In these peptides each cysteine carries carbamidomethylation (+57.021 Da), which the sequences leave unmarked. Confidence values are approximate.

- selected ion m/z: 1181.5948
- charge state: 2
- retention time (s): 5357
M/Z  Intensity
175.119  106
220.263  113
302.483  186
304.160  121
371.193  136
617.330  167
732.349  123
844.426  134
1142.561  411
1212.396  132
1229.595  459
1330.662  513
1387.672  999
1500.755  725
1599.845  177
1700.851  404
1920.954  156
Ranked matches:
1. GIEAAGYTVLGTSPEAIDLAEER	0.99
Theoretical neutral mass: 2361.1700 Da | Mass error: +2.1 ppm | Matched intensity: 91% | Bonds covered: 13 of 22 | Source protein: Carbamoyl phosphate synthase large chain (carB, A0AAJ5VEA5) | Observed mass: 2361.175 Da | Residues the ladder does not order: G1-A4, G6-Y7, P14-I17, L19-E21
Peak annotations: 175.119 is y1, 304.160 is y2, 371.193 is b4, 617.330 is y5, 732.349 is y6, 844.426 is b9-18, 1142.561 is y10, 1229.595 is y11, 1330.662 is y12, 1387.672 is y13, 1500.755 is y14, 1599.845 is y15, 1700.851 is y16, 1920.954 is y18

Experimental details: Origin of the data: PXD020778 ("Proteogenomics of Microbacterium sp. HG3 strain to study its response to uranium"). Sample: Microbacterium sp. Experimental condition: strain: HG3. Digest: trypsin. Instrument: Q Exactive HF.